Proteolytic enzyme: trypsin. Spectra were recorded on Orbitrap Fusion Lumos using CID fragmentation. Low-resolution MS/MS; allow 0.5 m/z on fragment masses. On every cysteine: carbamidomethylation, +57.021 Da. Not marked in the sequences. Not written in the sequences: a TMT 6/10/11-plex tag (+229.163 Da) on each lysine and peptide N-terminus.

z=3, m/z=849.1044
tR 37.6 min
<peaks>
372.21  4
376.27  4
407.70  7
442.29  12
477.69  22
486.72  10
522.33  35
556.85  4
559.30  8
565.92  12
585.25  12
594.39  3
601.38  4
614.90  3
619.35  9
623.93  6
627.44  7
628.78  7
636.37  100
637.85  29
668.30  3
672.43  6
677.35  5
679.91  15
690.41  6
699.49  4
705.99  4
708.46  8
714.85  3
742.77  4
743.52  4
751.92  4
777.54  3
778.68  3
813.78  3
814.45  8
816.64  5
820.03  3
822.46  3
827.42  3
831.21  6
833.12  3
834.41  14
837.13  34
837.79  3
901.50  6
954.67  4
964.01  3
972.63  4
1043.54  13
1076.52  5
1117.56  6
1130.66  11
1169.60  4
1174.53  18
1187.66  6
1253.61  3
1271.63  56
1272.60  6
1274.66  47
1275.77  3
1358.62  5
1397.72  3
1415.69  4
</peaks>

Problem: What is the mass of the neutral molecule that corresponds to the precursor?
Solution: 2544.291 Da, calculated as (m/z − 1.00728) × 3.

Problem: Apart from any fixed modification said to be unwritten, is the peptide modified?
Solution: No, nothing to report.

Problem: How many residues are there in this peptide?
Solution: A total of 26 residues.

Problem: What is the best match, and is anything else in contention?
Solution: AAASAAAASAASGSPGPGEGSAGGEK 0.99

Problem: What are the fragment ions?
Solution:
| m/z | ion |
|---|---|
| 372.21 | b2 |
| 376.27 | y1 |
| 486.72 | b10++ |
| 522.33 | b11++ |
| 559.30 | y10++ |
| 565.92 | b12++ |
| 585.25 | b13-H2O++ |
| 594.39 | b13++ |
| 619.35 | y4 |
| 628.78 | b14-H2O++ |
| 636.37 | y12++ |
| 637.85 | b14++ |
| 677.35 | b15-H2O++ |
| 679.91 | y13++ |
| 690.41 | y5 |
| 708.46 | y14++ |
| 714.85 | b16++ |
| 751.92 | y15++ |
| 777.54 | y6 |
| 814.45 | b8 |
| 834.41 | y7 |
| 901.50 | b9 |
| 972.63 | b10 |
| 1043.54 | b11 |
| 1076.52 | b25-H2O++ |
| 1117.56 | y10 |
| 1130.66 | b12 |
| 1169.60 | b13-H2O |
| 1174.53 | y11 |
| 1187.66 | b13 |
| 1253.61 | y12-H2O |
| 1271.63 | y12 |
| 1272.60 | y12 isotope |
| 1274.66 | b14 |
| 1275.77 | b14 isotope |
| 1358.62 | y13 |
| 1397.72 | y14-H2O |
| 1415.69 | y14 |